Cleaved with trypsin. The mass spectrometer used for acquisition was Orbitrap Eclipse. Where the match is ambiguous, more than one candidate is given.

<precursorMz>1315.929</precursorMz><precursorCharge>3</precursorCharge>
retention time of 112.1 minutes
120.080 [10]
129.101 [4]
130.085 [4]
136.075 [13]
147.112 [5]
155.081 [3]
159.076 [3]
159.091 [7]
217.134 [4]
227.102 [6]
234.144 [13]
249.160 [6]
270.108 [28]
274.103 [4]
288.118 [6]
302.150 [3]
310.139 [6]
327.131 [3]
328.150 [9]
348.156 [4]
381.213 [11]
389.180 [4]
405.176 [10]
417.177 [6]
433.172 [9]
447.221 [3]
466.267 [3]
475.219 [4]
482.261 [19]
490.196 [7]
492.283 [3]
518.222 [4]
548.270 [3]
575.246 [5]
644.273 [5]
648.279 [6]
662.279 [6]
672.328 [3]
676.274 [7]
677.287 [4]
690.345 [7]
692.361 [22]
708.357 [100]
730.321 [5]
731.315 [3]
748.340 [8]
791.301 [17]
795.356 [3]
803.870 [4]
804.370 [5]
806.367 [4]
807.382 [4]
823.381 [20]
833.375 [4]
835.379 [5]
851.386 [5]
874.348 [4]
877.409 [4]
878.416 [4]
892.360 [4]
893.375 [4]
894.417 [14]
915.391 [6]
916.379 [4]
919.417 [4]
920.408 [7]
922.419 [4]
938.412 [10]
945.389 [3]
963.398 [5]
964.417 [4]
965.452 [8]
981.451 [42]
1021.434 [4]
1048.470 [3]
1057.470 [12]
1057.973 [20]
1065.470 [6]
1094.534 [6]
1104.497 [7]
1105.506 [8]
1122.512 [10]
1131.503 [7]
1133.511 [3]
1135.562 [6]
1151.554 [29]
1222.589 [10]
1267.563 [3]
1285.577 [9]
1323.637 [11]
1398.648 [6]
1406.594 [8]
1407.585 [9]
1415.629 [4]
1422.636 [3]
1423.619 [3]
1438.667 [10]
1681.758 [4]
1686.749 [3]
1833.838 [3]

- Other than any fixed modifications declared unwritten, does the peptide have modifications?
  The answer is no.

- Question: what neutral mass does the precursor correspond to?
  Neutral mass: 3944.765 Da; formula: (m/z − 1.00728) × 3.

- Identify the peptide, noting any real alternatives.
  YLGPFSGESPSYLTGEFPGDYGWDTAGLSADPETFSK, 0.99

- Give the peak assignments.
  147.112 -> y1 | 234.144 -> y2 | 381.213 -> y3 | 482.261 -> y4 | 708.357 -> y6 | 823.381 -> y7 | 894.417 -> y8 | 981.451 -> y9 | 1094.534 -> y10 | 1151.554 -> y11 | 1222.589 -> y12 | 1323.637 -> y13 | 1438.667 -> y14 | 1681.758 -> y16 | 1057.470 -> y20^2+ | 851.386 -> b8 | 938.412 -> b9 | 1122.512 -> b11 | 1285.577 -> b12 | 1398.648 -> b13 | 129.101 -> y1-H2O | 130.085 -> y1-NH3 | 690.345 -> y6-H2O | 964.417 -> y9-NH3 | 803.870 -> y15-H2O^2+ | 804.370 -> y15-NH3^2+ | 1048.470 -> y20-H2O^2+ | 833.375 -> b8-H2O | 920.408 -> b9-H2O | 1104.497 -> b11-H2O | 1267.563 -> b12-H2O | 249.160 -> a2 | 155.081 -> int GP | 159.076 -> int TG | 227.102 -> int PE | 270.108 -> int PGD | 274.103 -> int SGE | 288.118 -> int TGE | 302.150 -> int GPF | 310.139 -> int PET-H2O | 328.150 -> int PET | 348.156 -> int PSY | 389.180 -> int GPFS | 417.177 -> int FPGD | 433.172 -> int PGDY | 475.219 -> int PETF | 490.196 -> int PGDYG | 518.222 -> int PFSGE | 676.274 -> int PGDYGW | 120.080 -> immonium F | 136.075 -> immonium Y | 159.091 -> immonium W | 1057.973 -> y20^2+ iso1 | 1105.506 -> b11-H2O iso1

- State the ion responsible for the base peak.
  m/z 708.357 is identified as y6, representing the last 6 residues (PETFSK), charge 1+.

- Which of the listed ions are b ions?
  b8, b9, b11, b12 and b13.